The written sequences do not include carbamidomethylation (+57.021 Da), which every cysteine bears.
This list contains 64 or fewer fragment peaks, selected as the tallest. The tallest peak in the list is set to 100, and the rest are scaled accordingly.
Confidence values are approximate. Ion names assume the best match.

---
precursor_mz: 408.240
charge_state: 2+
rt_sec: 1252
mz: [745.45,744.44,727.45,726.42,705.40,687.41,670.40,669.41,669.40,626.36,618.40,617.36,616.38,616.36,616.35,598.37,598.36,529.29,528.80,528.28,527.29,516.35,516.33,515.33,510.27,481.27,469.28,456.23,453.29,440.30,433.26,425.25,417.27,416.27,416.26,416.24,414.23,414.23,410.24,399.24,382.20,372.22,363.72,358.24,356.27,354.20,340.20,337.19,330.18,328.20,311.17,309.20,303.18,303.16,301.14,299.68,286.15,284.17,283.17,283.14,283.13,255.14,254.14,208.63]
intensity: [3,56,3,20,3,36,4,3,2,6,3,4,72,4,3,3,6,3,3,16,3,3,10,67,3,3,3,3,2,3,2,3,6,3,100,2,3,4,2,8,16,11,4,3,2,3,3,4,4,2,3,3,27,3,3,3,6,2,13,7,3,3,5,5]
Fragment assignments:
ion	m/z
y3	303.18
y4	416.26
y4²⁺	208.63
y5	515.33
y6	616.38
y7	687.41
y8	744.44
y6-H2O	598.36
y6-H2O²⁺	299.68
y7-H2O	669.40
y8-H2O	726.42
y8-H2O²⁺	363.72
b4-H2O	283.14
b5-H2O	382.20
p-H2O²⁺	399.24
Putative IDs:
1. AGATVIGAR (almost certain)
Cleavages seen: 6 of 8 | Protein: glutamate formimidoyltransferase (NEF87_002879, A0ABY6HVK0) | Observed mass: 814.465 Da

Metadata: Sample origin: Candidatus Lokiarchaeum ossiferum. Conditions of this sample: material: formaldehyde-crosslinked cell lysate; treatment: anti-Lokiactin antibody pull-down; extract: immunoprecipitation, on-bead digest. The digestion used trypsin. Measurements were performed with timsTOF HT as the instrument.